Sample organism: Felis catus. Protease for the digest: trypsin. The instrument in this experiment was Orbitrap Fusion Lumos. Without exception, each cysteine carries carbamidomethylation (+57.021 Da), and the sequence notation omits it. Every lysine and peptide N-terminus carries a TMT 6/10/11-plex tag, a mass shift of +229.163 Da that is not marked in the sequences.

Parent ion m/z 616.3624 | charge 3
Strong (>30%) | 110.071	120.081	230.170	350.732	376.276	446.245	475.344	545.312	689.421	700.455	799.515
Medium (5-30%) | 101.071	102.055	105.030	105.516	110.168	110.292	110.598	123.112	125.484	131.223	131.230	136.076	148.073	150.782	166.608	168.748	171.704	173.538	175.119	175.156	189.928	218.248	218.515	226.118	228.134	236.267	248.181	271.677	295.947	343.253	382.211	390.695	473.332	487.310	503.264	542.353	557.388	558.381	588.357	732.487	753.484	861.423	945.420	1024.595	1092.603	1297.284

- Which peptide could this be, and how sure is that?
  ILTLESM[Oxidation]NPQVK (secure)

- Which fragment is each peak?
  376.276 y1 +K | 475.344 y2 +V | 700.455 y4 +PQ | 350.732 y4^2+ | 343.253 b1 +I | 557.388 b3 +LT | 799.515 b5 +LE | 101.071 immonium Q | 102.055 immonium E | 230.170 whole tag

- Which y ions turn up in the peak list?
  y1, y2 and y4.

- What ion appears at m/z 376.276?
  The peak at m/z 376.276 comes from y1, that is, the last residue (K), charge 1+.

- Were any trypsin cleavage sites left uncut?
  The peptide contains none.